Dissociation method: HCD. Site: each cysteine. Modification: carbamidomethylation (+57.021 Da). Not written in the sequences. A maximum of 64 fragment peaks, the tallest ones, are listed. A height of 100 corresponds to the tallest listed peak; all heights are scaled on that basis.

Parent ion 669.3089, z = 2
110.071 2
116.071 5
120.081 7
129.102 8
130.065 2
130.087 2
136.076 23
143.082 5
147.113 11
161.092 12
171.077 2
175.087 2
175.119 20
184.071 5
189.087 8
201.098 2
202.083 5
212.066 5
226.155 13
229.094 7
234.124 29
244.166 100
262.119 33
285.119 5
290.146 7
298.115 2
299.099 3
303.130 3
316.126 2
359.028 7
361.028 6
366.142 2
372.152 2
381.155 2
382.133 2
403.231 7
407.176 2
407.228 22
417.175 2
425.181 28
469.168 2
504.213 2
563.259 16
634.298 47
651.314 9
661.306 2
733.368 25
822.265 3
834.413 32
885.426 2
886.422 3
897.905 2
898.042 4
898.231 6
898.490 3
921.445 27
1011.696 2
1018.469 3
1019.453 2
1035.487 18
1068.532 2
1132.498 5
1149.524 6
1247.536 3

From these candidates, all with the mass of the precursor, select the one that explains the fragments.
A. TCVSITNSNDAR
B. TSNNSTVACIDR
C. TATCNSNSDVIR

B: TSNNSTVACIDR.

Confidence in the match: 99%
Annotation:
a(2)+ 161.09
b(2)-H2O+ 171.08
y(1)+ 175.12
b(2)+ 189.09
b(3)-H2O+ 285.12
y(2)+ 290.15
SNN-H2O internal 298.12
b(3)+ 303.13
SNN internal 316.13
y(3)+ 403.23
b(4)+ 417.18
y(4)+ 563.26
y(5)+ 634.30
y(6)+ 733.37
y(7)+ 834.41
y(8)+ 921.45
y(9)-NH3+ 1018.47
y(9)+ 1035.49
y(10)-NH3+ 1132.50
y(10)+ 1149.52